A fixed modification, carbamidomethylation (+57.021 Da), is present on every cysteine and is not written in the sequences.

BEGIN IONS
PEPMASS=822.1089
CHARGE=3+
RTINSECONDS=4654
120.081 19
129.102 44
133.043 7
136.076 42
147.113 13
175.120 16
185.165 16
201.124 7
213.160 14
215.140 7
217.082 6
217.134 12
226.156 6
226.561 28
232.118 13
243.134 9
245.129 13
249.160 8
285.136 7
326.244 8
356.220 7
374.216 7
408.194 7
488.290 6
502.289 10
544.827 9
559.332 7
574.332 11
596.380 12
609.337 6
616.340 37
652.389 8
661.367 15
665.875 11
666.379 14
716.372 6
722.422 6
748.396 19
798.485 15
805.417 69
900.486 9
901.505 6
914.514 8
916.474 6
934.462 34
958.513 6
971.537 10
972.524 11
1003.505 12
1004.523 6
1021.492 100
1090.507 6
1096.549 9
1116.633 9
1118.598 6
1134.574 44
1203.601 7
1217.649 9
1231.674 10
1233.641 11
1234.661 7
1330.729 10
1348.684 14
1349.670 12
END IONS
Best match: KPEKLPFYIDVLSEGSSSIAQR
How sure: secure
Modifications: none
Monoisotopic mass: 2463.3009 Da
Intensity explained: 62%
Bond coverage: 14 of 21
From protein: Carbohydrate ABC transporter substrate-binding protein, CUT1 family (Ferpe_0447, H9UAP4)
Location: 466-487
Organism: Fervidobacterium pennivorans
Precursor neutral mass: 2463.305 Da
Assigned peaks: y10 (1021.492); y8 (805.417); y11 (1134.574); imm(Y) (136.076); b10 2+ (616.340); y9 (934.462); imm(F) (120.081); y7 (748.396); y1 (175.120); internal-VL-CO (185.165); y6 (661.367); internal-VL (213.160); b11 2+ isotope (666.379); y13 (1348.684); internal-PF (245.129); internal-PF-CO (217.134); b5 (596.380); b11 2+ (665.875); y5 (574.332); y12 (1233.641); b8 2+ (502.289); b10 (1231.674); y3 (374.216); internal-LS (201.124); internal-PFY (408.194); internal-SE (217.082); b12 2+ (722.422); b2 (226.156)

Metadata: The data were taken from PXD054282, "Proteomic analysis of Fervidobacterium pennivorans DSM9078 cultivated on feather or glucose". Species: Fervidobacterium pennivorans DSM 9078. Sample conditions: strain: DSM 9078; genome: CP003260. Enzyme used for proteolysis: trypsin. Mass spectrometer used: Orbitrap Exploris 480.